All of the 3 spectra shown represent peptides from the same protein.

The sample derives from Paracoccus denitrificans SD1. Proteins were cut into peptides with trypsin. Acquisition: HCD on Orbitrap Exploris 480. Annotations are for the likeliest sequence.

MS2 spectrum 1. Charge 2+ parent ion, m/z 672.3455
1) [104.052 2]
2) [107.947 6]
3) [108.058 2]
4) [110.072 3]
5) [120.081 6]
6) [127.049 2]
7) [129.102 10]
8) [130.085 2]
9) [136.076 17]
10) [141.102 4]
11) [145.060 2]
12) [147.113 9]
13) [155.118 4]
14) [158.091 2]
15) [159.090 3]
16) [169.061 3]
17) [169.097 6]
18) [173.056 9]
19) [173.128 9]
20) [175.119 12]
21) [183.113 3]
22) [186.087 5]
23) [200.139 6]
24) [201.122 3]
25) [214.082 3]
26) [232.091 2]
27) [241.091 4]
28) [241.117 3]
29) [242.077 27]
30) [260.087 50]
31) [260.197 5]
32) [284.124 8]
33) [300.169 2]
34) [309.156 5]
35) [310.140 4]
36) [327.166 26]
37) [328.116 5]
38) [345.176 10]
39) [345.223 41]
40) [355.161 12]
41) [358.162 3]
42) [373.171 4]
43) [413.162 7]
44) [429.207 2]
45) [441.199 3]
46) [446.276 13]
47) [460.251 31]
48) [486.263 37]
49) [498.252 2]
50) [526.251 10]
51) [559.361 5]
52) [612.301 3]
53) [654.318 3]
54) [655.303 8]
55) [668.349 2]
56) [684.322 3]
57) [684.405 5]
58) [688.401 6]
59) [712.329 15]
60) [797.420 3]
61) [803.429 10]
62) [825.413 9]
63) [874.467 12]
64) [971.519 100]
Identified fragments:
y1	147.113
y2	260.197
y3	446.276
y4	559.361
y5	688.401
y6	803.429
y7	874.467
y8	971.519
y8^2	486.263
b2	173.056
b3	260.087
b4	373.171
y1-18	129.102
y1-17	130.085
b3-18	242.077
b4-18	355.161
a2	145.060
a3	232.091
a4	345.176
internal PA-28	141.102
internal PA	169.097
internal SL-28	173.128
internal SL-18	183.113
internal SL	201.122
internal PAD	284.124
internal LW	300.169
internal DEL	358.162
internal PADEL	526.251
internal PADELW	712.329
immonium W	159.090
Top candidate: GDSLPADELWLK (high)

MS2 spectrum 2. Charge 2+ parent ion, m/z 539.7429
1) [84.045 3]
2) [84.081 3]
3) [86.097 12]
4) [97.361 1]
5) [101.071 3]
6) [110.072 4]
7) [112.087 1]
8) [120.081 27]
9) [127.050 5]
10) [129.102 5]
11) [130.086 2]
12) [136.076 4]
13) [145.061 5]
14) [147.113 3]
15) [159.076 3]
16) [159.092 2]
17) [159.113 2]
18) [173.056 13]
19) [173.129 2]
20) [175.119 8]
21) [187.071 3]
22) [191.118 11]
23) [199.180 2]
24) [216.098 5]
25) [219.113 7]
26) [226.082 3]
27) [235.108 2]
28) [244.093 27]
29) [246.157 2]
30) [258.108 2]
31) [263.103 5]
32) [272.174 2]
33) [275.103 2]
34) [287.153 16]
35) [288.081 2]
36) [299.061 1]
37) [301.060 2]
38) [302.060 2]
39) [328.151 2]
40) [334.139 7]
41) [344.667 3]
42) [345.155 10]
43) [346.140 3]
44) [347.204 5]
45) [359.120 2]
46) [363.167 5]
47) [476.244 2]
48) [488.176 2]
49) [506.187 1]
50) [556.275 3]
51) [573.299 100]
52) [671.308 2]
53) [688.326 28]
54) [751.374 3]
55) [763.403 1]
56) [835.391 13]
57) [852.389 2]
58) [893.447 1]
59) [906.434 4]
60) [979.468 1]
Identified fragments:
y1	175.119
y2	246.157
y3	347.204
y4	476.244
y5	573.299
y5^2	287.153
y6	688.326
y6^2	344.667
y7	835.391
y8	906.434
b2	173.056
b3	244.093
b5	506.187
y5-17	556.275
b3-18	226.082
b5-18	488.176
a2	145.061
a3	216.098
internal DA-28	159.076
internal DA	187.071
internal AF-28	191.118
internal AF	219.113
internal FD-28	235.108
internal FD	263.103
internal PET	328.151
internal DAF	334.139
immonium E-18	84.045
immonium R-17	112.087
immonium F	120.081
Top candidate: GDAFDPETAR (high)

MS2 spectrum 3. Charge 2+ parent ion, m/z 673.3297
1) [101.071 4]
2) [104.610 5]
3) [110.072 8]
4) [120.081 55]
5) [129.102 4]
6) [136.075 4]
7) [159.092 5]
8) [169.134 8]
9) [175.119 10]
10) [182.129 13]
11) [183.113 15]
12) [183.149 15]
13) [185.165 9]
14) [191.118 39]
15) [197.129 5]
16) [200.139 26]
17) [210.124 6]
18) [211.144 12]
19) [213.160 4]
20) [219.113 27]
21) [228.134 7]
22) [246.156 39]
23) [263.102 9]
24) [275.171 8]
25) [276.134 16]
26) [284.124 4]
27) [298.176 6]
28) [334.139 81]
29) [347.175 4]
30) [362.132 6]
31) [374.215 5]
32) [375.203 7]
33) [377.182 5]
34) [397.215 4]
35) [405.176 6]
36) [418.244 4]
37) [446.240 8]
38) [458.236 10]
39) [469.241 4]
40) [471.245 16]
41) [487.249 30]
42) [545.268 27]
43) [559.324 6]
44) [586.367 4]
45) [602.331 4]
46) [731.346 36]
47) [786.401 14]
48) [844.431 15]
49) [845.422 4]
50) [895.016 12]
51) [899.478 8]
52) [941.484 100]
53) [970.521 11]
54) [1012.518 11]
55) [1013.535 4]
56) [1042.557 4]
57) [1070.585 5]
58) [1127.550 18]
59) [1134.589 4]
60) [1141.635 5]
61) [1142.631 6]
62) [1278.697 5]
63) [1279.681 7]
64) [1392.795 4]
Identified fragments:
y1	175.119
y2	246.156
y4	458.236
y5	545.268
y6	731.346
y7	844.431
y8	941.484
y8^2	471.245
y9	1012.518
y10	1127.550
b2	219.113
b3	334.139
b4	405.176
a2	191.118
a4	377.182
internal PL-28	183.149
internal PL	211.144
internal FD	263.102
internal DAP	284.124
immonium F	120.081
immonium W	159.092
Top candidate: AFDAPLWSPDAR (high)
Probable co-eluting peptide: QVPVTVLHVDNVQVIAQR (3+), giving b2 228.134, y3 374.215, y5 586.367, y9 1042.557, y10 1141.635, y11 1278.697

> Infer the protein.
Peptidyl-dipeptidase Dcp, Metallo peptidase, MEROPS family M03A (Pden_1944, A1B3E3).

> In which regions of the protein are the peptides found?
AFDAPLWSPDAR (380-391), GDAFDPETAR (626-635), GDSLPADELWLK (645-656).

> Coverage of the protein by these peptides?
34 of its 678 residues (5%).